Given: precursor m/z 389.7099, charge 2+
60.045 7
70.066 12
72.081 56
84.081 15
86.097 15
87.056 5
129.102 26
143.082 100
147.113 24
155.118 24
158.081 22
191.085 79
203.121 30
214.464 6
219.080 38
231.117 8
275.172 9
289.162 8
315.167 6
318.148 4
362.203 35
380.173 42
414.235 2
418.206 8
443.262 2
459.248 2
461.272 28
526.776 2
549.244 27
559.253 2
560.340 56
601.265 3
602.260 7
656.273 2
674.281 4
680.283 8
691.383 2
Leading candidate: SMVVSGAK
Chance of being right: 99%
Modified residues: none
Formula: C32H59N9O11S
Theoretical neutral mass: 777.4055 Da
Precursor mass error: -0.3 ppm
Protein: DNA-directed RNA polymerase II subunit RPB1 (Polr2a, P08775)
Protein positions: 768-775
Species: Mus musculus
Observed mass: 777.405 Da
Assigned peaks: 191.09 a2 | 560.34 y6 | 72.08 immonium V | 219.08 b2 | 362.20 y4 | 203.12 int. MV-CO | 461.27 y5 | 129.10 y1-H2O | 147.11 y1 | 84.08 immonium K-NH3 | 275.17 y3 | 231.12 int. MV | 60.05 a1 | 315.17 int. VSGA | 318.15 b3 | 691.38 y7 | 443.26 y5-H2O

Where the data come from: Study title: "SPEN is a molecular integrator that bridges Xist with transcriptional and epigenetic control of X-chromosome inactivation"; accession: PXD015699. The sample under study is from Mus musculus. Sample conditions: material: nuclear extract; extract: GFP-trap immunoprecipitate. The protein sample was treated with trypsin for digestion. Fragment spectra were generated by HCD and measured on Q Exactive HF-X.